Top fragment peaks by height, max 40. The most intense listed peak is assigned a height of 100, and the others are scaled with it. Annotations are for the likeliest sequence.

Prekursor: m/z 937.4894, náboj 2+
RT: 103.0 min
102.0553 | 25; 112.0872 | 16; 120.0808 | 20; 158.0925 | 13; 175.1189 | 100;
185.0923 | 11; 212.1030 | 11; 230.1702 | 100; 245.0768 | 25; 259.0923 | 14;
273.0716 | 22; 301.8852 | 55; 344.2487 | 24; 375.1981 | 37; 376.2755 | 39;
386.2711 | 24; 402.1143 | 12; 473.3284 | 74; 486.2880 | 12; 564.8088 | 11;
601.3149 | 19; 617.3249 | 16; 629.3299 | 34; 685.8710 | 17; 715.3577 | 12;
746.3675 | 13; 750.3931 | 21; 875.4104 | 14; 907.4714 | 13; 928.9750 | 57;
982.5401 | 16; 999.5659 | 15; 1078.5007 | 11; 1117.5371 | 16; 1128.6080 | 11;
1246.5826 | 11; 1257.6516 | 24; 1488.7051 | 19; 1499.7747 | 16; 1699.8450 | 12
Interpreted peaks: y1 175.1189 | whole tag 230.1702 | parent-NH3(2+) 928.9750 | y3 375.1981 | b8(2+) 629.3299 | immonium E 102.0553 | b1 386.2711 | b8 1257.6516 | b10(2+) 750.3931 | y12 1488.7051 | b9(2+) 685.8710 | b6-NH3 982.5401 | y5 617.3249 | b10 1499.7747 | immonium R-NH3 112.0872 | y9 1117.5371 | b6 999.5659 | y7 875.4104 | internal EE 259.0923 | y6 746.3675 | y1-NH3 158.0925 | b12 1699.8450 | b7(2+) 564.8088 | b7 1128.6080 | y10 1246.5826
Peptide: [TMT6plex]-RIEELEEEIEAER, 50% or [TMT6plex]-RIEELEEELEAER, 50%
Precursor neutral mass: 1872.964 Da

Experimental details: This sample is of Mus musculus origin. Protease used: trypsin. Data were collected with HCD fragmentation on Q Exactive HF.